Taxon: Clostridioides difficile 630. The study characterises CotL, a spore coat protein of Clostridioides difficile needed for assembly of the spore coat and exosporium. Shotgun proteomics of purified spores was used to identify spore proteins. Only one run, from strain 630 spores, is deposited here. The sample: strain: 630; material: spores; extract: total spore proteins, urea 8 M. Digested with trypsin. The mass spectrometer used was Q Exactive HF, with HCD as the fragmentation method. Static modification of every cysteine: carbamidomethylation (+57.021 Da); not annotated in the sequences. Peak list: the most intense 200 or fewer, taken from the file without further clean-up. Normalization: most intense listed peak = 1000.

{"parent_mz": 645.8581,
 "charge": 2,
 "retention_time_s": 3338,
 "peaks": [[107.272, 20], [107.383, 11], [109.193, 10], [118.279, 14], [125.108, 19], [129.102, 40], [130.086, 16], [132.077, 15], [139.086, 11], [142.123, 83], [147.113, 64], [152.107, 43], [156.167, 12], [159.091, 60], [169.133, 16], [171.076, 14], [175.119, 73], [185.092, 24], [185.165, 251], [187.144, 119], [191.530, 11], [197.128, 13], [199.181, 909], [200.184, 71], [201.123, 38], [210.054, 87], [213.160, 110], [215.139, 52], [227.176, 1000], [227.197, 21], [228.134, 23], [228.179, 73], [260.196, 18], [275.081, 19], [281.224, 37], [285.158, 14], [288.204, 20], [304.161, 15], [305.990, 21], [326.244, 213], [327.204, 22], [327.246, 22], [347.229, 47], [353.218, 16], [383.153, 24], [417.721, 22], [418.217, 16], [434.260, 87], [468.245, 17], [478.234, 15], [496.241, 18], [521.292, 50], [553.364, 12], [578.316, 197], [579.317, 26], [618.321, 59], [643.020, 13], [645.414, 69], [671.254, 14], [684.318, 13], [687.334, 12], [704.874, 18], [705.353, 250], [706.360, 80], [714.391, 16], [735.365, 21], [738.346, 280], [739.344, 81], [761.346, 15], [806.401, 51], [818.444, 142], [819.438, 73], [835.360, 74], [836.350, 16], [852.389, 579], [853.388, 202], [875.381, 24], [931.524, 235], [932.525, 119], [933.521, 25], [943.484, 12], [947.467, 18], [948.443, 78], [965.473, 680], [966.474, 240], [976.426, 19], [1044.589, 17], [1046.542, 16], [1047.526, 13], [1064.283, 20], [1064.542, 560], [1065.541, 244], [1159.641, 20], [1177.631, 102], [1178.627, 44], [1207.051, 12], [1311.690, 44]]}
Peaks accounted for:
mz,ion
129.102,y(1)-H2O
130.086,y(1)-NH3
147.113,y(1)
185.165,LV-CO internal
199.181,a(2)
200.184,a(2) iso1
201.123,SL internal
213.160,LV internal
227.176,b(2)
228.134,LN internal
228.179,b(2) iso1
260.196,y(2)
275.081,NC internal
326.244,b(3)
327.204,VLN internal
327.246,b(3) iso1
347.229,y(3)
434.260,y(4)
521.292,y(5)
578.316,y(6)
579.317,y(6) iso1
738.346,y(7)
739.344,y(7) iso1
835.360,y(8)-NH3
852.389,y(8)
853.388,y(8) iso1
947.467,y(9)-H2O
948.443,y(9)-NH3
965.473,y(9)
966.474,y(9) iso1
1064.542,y(10)
1065.541,y(10) iso1
1177.631,y(11)
1178.627,y(11) iso1
Ranked matches:
1) ILVLNCGSSSLK [0.99]
Modifications: only the fixed ones; Elemental formula: C55H99N15O18S; Calculated mass: 1289.7013 Da; Mass error: +0.3 ppm; Backbone bonds with an ion: 11 of 11; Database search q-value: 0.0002; Protein: Acetate kinase (ackA, Q18B36); Protein's organism: Clostridioides difficile; Precursor neutral mass: 1289.702 Da; Stretches of unproven order: none